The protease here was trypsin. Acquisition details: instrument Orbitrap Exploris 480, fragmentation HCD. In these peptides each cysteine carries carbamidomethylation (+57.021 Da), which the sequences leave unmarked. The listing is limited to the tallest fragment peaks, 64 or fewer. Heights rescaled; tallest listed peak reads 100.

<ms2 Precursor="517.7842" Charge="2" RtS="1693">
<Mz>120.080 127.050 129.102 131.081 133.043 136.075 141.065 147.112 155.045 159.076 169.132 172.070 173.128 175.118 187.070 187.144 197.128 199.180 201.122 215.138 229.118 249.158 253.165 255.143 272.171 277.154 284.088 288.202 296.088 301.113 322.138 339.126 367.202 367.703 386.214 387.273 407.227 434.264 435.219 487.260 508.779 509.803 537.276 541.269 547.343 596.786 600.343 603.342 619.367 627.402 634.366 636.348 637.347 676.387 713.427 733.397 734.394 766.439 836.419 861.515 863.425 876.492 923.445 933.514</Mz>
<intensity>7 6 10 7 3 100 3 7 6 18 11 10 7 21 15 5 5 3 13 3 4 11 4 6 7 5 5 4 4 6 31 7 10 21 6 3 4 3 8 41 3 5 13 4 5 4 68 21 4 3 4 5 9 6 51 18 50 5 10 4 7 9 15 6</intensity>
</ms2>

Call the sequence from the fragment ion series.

Converting the precursor at m/z 517.7842 (2+) to neutral mass gives 1033.554 Da.

y ions in order from the C-terminus, measured from water plus a proton (19.018):
y1 175.118: +156.100 = R
y2 272.171: +97.053 = P
y3 386.214: +114.043 = N
y4 487.260: +101.046 = T
y5 600.343: +113.083 = L/I
y6 713.427: +113.084 = L/I
y7 876.492: +163.065 = Y
y8 933.514: +57.022 = G
Spacing between the final y ion and MH+: 101.05 = T

With a proton (1.007) as the starting point, the b ladder from the N-terminus reads:
b2 159.076: +158.069 = perhaps A + S, or G + T (order unknown)
b3 322.138: +163.062 = Y
b4 435.219: +113.081 = L/I

The peptide TGYLITNPR is the match, with a theoretical mass of 1033.556 Da. The masses do not tell L from I, so that choice is not read from the ladders.

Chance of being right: 99%
Explained peaks:
m/z 131.08: a2
m/z 136.08: Imm-Y
m/z 141.07: b2-H2O
m/z 159.08: b2
m/z 175.12: y1
m/z 187.14: internal IT-CO
m/z 197.13: internal IT-H2O
m/z 215.14: internal IT
m/z 249.16: internal YL-CO
m/z 255.14: y2-NH3
m/z 272.17: y2
m/z 277.15: internal YL
m/z 322.14: b3
m/z 386.21: y3
m/z 407.23: a4
m/z 435.22: b4
m/z 487.26: y4
m/z 508.78: prec-H2O 2+
m/z 600.34: y5
m/z 713.43: y6
m/z 876.49: y7
m/z 933.51: y8